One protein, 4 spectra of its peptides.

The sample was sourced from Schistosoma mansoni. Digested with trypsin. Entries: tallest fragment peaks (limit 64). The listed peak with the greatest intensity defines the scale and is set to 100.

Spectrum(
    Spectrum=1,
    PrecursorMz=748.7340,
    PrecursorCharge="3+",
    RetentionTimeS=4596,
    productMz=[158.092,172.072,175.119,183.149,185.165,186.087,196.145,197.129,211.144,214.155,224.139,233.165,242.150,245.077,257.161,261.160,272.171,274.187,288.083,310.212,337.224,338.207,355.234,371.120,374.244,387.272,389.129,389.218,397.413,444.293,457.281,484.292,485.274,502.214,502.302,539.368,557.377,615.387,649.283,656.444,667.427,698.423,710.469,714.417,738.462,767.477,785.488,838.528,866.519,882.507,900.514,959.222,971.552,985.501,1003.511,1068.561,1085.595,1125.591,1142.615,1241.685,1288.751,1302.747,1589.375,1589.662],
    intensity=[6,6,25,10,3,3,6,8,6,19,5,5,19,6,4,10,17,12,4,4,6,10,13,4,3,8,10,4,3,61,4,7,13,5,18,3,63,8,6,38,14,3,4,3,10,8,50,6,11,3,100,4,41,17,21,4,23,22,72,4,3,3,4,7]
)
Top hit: QIIFLTDGDVGNADEVIGLVR
Match confidence: 99%
Ions assigned: y1-NH3 158.092, int. GN 172.072, y1 175.119, int. NA 186.087, a2 214.155, b2-H2O 224.139, int. IF-CO 233.165, b2 242.150, int. DE 245.077, y2-NH3 257.161, int. IF 261.160, y2 274.187, int. DGD 288.083, b3-H2O 337.224, b3-NH3 338.207, b3 355.234, int. IIF 374.244, y3 387.272, int. TDGD 389.129, y4 444.293, b4-H2O 484.292, b4-NH3 485.274, b4 502.302, y5 557.377, b5 615.387, y6 656.444, b6-H2O 698.423, y7-H2O 767.477, y7 785.488, y8-H2O 882.507, y8 900.514, y9 971.552, b9-H2O 985.501, b9 1003.511, y10-NH3 1068.561, y10 1085.595, y11-NH3 1125.591, y11 1142.615, y12 1241.685

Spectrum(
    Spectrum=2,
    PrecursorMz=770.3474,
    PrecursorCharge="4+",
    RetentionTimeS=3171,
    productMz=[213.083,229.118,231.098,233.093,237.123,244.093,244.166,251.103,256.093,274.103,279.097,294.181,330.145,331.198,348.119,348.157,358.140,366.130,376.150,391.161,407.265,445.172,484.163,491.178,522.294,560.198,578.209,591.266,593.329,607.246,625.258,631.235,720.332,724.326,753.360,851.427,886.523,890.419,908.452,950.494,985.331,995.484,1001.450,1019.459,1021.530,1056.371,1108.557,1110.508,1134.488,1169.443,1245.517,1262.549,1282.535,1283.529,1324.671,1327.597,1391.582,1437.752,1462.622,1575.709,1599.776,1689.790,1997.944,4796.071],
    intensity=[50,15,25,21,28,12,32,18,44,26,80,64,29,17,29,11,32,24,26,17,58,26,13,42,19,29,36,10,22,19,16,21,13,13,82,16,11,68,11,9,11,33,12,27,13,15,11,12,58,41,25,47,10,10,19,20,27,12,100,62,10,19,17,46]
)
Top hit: ETYDSAVEEGHTAILAEQDEHC(+57.02)ADLFK
Match confidence: 99%
Ions assigned: int. VE 229.118, b2 231.098, int. QD 244.093, int. YD-CO 251.103, int. DSA-H2O 256.093, int. DSA 274.103, int. YD 279.097, y2 294.181, int. YDS-H2O 348.119, int. YDS 366.130, b3-H2O 376.150, y3 407.265, int. HC(+57.02)AD 484.163, b4-H2O 491.178, y4 522.294, b5-H2O 578.209, y5 593.329, y6 753.360, y7 890.419, y8-H2O 1001.450, y8 1019.459, y9 1134.488, y10-NH3 1245.517, y10 1262.549, y11 1391.582, y12 1462.622, y13 1575.709, y17 1997.944
Looks chimeric with: SPQGMNEEIDADHTVELLSPK (3+), giving y2 244.166, y3 331.198, y8 886.523, y12 1324.671, y13 1437.752

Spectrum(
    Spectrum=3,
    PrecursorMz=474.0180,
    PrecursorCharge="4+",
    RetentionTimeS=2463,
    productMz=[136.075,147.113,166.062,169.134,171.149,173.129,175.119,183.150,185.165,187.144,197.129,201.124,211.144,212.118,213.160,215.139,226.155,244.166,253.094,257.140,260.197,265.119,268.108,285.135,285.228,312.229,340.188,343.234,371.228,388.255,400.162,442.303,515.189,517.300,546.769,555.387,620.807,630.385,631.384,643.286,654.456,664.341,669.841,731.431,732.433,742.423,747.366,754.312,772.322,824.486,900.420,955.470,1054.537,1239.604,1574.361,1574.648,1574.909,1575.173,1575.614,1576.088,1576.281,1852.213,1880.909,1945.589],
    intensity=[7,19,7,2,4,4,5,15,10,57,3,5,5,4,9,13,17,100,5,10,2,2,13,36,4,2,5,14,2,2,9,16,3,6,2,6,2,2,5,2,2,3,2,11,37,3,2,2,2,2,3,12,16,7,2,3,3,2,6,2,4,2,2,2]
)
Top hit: FHDDKEKPIEVIVVPK
Match confidence: 99%
Ions assigned: y1 147.113, int. VP-CO 169.134, int. PI-CO 183.150, int. VI-CO 185.165, int. VP 197.129, int. PI 211.144, int. VI 213.160, y2-H2O 226.155, y2 244.166, int. HD 253.094, a2 257.140, b2 285.135, int. VIV 312.229, int. PIE 340.188, y3 343.234, b3 400.162, y4 442.303, b4 515.189, y5 555.387, b5 643.286, y6 654.456, b11^2+ 669.841, b6-H2O 754.312, b6 772.322, b7 900.420, b10 1239.604

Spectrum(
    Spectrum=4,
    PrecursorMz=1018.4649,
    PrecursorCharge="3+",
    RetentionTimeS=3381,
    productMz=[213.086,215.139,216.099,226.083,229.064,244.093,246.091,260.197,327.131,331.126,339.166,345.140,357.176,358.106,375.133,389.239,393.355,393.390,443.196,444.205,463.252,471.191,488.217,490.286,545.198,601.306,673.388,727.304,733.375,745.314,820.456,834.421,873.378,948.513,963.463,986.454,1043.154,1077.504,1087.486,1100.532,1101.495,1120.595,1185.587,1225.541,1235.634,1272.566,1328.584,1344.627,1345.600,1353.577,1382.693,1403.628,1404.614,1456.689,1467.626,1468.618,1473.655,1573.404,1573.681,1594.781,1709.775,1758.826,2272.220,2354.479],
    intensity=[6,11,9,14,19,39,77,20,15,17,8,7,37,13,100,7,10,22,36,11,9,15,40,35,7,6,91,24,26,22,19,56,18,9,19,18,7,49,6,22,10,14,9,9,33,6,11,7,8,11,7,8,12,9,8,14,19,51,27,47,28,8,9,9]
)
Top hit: MNELIDEYHSIQLNEM(+15.99)NETNETELK
Match confidence: 99%
Ions assigned: int. TN 216.099, int. NE-H2O 226.083, b2-NH3 229.064, int. NE 244.093, b2 246.091, y2 260.197, int. NET-H2O 327.131, int. NEL-H2O 339.166, int. NET 345.140, int. NEL 357.176, b3-NH3 358.106, b3 375.133, y3 389.239, b4-NH3 471.191, b4 488.217, y4 490.286, int. DEYH 545.198, b5 601.306, y6 733.375, y7 834.421, y8 963.463, y9 1077.504, b11-NH3 1328.584, b11 1345.600, y11 1353.577, y12-CH4SO 1403.628, y12 1467.626, b12 1473.655

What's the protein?
Putative vacuolar protein sorting 26, vps26 (A0A3Q0KV65).

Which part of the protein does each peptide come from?
ETYDSAVEEGHTAILAEQDEHCADLFK (93-119), QIIFLTDGDVGNADEVIGLVR (395-415), FHDDKEKPIEVIVVPK (486-501), MNELIDEYHSIQLNEMNETNETELK (574-598).

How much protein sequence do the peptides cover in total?
89/828 residues (11%).